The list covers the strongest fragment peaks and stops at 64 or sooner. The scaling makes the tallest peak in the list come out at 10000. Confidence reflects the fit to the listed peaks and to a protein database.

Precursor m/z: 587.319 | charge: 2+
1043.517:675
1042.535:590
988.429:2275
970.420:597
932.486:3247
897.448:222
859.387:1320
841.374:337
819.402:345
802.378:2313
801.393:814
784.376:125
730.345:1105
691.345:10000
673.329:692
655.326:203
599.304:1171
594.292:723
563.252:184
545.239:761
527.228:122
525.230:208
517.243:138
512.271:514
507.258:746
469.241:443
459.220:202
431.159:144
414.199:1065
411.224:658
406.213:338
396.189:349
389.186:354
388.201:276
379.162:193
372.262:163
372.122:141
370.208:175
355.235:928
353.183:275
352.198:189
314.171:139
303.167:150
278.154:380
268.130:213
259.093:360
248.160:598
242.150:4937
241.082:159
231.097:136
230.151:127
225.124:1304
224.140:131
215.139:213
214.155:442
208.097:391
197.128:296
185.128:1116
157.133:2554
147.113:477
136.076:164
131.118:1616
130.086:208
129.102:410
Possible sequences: {"LQLQPSTQMK": 0.99}
Elemental formula: C50H88N14O16S | Calculated mass: 1172.6223 Da | Source protein: Uncharacterized protein (g.31530, A0A1B6GWY4) | Observed mass: 1172.623 Da | Residues the ladder does not order: L1-Q2
Labelled peaks: {"y1-H2O": 129.10, "y1-NH3": 130.09, "y1": 147.11, "a2": 214.16, "b2-H2O": 224.14, "b2-NH3": 225.12, "b2": 242.15, "y2": 278.15, "b3": 355.24, "QLQ internal": 370.21, "y3-H2O": 388.20, "y3-NH3": 389.19, "y3": 406.21, "QPST internal": 414.20, "y4": 507.26, "PSTQM internal": 545.24, "y5": 594.29, "y6-H2O": 673.33, "y6": 691.35, "y7-H2O": 801.39, "y7-NH3": 802.38, "y7": 819.40, "y8": 932.49, "y9-H2O": 1042.54, "y9-NH3": 1043.52}

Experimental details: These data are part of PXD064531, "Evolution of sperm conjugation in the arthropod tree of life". Conditions of this sample: organism: Cuerna striata; material: spermatostyles (pooled from several males); extract: SDS-PAGE gel slice, in-gel tryptic digest; fraction: gel slice 3. Digestion enzyme: trypsin. Measurements were performed with Orbitrap Fusion Lumos as the instrument.